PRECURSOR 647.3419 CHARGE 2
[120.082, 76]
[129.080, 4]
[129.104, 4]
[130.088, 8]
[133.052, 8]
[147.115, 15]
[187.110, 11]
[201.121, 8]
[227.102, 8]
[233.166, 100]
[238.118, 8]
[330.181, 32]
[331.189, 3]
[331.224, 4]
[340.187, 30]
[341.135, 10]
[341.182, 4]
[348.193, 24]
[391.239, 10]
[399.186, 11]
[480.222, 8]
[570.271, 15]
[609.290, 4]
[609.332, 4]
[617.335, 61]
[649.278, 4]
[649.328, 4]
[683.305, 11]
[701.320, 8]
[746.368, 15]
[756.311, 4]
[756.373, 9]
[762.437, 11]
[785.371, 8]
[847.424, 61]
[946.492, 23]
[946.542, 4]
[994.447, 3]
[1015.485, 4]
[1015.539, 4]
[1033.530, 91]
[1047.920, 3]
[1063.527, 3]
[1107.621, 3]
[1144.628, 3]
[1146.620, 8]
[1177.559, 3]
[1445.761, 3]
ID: FLSVTEPELMK [0.99]
Mods: none
Elemental formula: C59H96N12O18S
Calculated monoisotopic mass: 1292.6686 Da
Precursor mass error: +0.5 ppm
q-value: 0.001
Taxon: Cicer arietinum
Measured neutral mass: 1292.669 Da
Fragment annotation: 147.115 (y1+ +K) | 391.239 (y3+ +LM) | 617.335 (y5+ +PE) | 746.368 (y6+ +E) | 847.424 (y7+ +T) | 946.492 (y8+ +V) | 1033.530 (y9+ +S) | 1146.620 (y10+ +L) | 348.193 (b3+ +FLS) | 129.104 (y1-H2O+) | 130.088 (y1-NH3+) | 330.181 (b3-H2O+) | 233.166 (a2+) | 187.110 (internal SV) | 227.102 (internal EP) | 340.187 (internal PEL) | 120.082 (F immonium)

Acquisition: Sample source (organism): Cicer arietinum. Enzyme used for proteolysis: trypsin. Data were collected on TripleTOF 6600.